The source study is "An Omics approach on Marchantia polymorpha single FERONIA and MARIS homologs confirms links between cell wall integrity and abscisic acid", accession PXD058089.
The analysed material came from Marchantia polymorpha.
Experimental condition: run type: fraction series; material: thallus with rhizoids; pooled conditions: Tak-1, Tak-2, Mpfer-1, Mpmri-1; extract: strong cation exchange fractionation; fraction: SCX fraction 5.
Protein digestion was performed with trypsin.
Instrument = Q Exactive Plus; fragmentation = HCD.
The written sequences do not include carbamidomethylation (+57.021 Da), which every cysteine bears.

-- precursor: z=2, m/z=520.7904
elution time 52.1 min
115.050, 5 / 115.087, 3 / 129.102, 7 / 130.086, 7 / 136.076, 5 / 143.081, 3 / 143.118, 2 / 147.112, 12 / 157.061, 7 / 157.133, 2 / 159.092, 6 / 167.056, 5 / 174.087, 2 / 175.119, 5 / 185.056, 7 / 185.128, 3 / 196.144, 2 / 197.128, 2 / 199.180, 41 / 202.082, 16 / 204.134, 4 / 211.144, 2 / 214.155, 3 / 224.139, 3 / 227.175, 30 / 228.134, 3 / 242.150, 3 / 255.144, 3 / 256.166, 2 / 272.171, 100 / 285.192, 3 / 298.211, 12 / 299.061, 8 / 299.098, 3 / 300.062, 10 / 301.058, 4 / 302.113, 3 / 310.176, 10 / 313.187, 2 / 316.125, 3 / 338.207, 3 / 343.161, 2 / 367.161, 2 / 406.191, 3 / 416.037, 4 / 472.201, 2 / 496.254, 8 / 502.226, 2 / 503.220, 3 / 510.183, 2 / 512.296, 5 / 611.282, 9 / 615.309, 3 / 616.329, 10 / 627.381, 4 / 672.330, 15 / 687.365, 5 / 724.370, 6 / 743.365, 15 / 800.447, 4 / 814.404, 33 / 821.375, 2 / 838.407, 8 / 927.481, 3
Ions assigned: 115.087 -> internal-AA-CO, 143.081 -> internal-AA, 157.133 -> internal-LA-CO, 175.119 -> y1+, 185.128 -> internal-LA, 199.180 -> a2+, 227.175 -> b2+, 242.150 -> internal-AGI, 255.144 -> y2-NH3+, 256.166 -> internal-LAA, 272.171 -> y2+, 298.211 -> b3+, 313.187 -> internal-LAAG, 502.226 -> y4+, 615.309 -> y5+, 672.330 -> y6+, 743.365 -> y7+, 814.404 -> y8+, 927.481 -> y9+
Peptide call: LLAAGIDDPR
Conf.: secure
PTMs: none | Precursor mass error: +0.0 ppm | Explained intensity: 55% | Backbone bonds with an ion: 8 of 9 | Observed mass: 1039.566 Da
Probable co-eluting peptide: SNNLDWYK [z=2] - 147.112 -> y1+, 202.082 -> b2+, 310.176 -> y2+, 316.125 -> b3+, 496.254 -> y3+, 611.282 -> y4+, 724.370 -> y5+, 838.407 -> y6+